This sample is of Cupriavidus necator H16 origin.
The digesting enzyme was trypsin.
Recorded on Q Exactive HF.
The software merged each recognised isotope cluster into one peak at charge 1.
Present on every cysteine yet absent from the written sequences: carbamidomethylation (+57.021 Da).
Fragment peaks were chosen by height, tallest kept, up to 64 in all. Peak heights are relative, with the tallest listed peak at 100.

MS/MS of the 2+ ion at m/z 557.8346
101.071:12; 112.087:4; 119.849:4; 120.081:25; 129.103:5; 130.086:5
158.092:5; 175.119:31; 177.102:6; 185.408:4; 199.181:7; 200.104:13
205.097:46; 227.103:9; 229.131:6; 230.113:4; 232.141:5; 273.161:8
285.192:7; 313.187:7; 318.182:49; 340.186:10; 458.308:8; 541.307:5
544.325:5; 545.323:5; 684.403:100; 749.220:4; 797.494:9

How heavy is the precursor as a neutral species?
1113.655 Da [(m/z − 1.00728) × 2].

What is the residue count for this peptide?
It has 10 residues.

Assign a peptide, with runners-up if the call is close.
* FGLIPELIGR 0.99

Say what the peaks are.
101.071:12 [?]; 112.087:4 [immonium R-NH3]; 119.849:4 [?]; 120.081:25 [immonium F]; 129.103:5 [?]; 130.086:5 [?]
158.092:5 [y1-NH3]; 175.119:31 [y1]; 177.102:6 [a2]; 185.408:4 [?]; 199.181:7 [?]; 200.104:13 [?]
205.097:46 [b2]; 227.103:9 [internal-PE]; 229.131:6 [?]; 230.113:4 [?]; 232.141:5 [y2]; 273.161:8 [?]
285.192:7 [?]; 313.187:7 [?]; 318.182:49 [b3]; 340.186:10 [internal-IPE]; 458.308:8 [y4]; 541.307:5 [?]
544.325:5 [?]; 545.323:5 [?]; 684.403:100 [y6]; 749.220:4 [?]; 797.494:9 [y7]

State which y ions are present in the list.
y1, y2, y4, y6 and y7.

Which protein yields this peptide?
ATP-dependent Clp protease ATP-binding subunit ClpX (clpX, Q0KBK3), residues 299 to 308.

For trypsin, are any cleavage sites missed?
Missed sites: 0.